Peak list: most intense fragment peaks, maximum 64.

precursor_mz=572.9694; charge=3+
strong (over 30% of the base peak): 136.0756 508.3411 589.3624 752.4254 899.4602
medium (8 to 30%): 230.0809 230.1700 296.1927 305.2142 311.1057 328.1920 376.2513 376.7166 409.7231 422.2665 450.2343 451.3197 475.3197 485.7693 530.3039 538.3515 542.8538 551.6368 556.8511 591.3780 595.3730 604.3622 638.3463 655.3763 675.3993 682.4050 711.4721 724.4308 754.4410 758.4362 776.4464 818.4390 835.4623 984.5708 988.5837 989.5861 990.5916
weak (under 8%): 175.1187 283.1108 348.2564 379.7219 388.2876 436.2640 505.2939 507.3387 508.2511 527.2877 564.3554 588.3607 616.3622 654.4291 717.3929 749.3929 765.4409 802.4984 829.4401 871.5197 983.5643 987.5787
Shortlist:
1) [TMTpro]-AVNYM[Oxidation]YM[Oxidation]GK[TMTpro] (0.99)
Elemental formula: C64[13C]14H123N13[15N]4O21S2
Precursor error: -0.5 ppm
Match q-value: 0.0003
Species: Homo sapiens
Precursor neutral mass: 1715.886 Da
Residues the ladder does not order: none
Marked peaks: 589.3624 (b3), 508.3411 (y2), 136.0756 (imm. Y), 752.4254 (b4), 899.4602 (b5), 655.3763 (y3), 754.4410 (y4-CH4SO), 451.3197 (y1), 818.4390 (y4), 591.3780 (y3-CH4SO), 475.3197 (b2), 376.2513 (b1), 551.6368 (prec-CH4SO³⁺), 638.3463 (y3-NH3), 296.1927 (y3-CH4SO²⁺), 409.7231 (y4²⁺), 724.4308 (a4), 835.4623 (b5-CH4SO), 311.1057 (int YM[Oxidation]), 328.1920 (y3²⁺), 305.2142 (tag ion), 283.1108 (int YM[Oxidation]-CO), 348.2564 (a1)

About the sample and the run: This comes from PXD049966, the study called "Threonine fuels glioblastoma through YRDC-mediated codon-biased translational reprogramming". The biological material was derived from Homo sapiens. Recorded for this sample: strain: GSC456; material: glioblastoma stem cells; health: glioblastoma; fraction: 04. The proteins were cleaved with trypsin. Acquisition details: instrument Orbitrap Fusion Lumos, fragmentation HCD.